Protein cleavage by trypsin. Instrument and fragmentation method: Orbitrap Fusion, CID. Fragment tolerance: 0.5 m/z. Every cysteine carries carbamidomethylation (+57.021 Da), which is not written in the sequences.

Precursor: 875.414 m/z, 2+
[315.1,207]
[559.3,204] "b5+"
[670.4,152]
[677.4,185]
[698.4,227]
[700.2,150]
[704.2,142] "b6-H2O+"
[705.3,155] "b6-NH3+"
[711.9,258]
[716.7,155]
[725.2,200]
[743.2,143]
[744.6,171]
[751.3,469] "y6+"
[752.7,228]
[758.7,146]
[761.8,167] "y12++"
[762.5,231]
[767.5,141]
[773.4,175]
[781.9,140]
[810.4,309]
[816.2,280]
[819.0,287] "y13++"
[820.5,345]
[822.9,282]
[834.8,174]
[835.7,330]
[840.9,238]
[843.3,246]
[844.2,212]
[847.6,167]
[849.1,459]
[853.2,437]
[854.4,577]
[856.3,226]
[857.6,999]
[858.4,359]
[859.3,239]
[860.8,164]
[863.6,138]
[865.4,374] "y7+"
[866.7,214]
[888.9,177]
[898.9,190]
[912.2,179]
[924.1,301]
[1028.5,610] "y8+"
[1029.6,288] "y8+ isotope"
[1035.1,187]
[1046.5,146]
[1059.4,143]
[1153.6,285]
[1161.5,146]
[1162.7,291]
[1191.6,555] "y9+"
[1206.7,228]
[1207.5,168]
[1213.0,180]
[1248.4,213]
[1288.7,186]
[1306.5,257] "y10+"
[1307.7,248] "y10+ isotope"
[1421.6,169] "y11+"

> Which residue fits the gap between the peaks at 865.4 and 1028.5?
The distance between the peaks is 163.1, which fits the residue mass of tyrosine (Y), 163.1.

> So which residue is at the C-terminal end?
Lysine (K)

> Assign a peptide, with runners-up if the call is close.
LNTDDYYNFVDDKK - very strong

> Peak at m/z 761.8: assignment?
Peak m/z 761.8 -> y12++: the last 12 residues (TDDYYNFVDDKK), charge 2+.

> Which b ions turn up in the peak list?
b5.

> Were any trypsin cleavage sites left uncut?
1, on the C-terminal side of K13.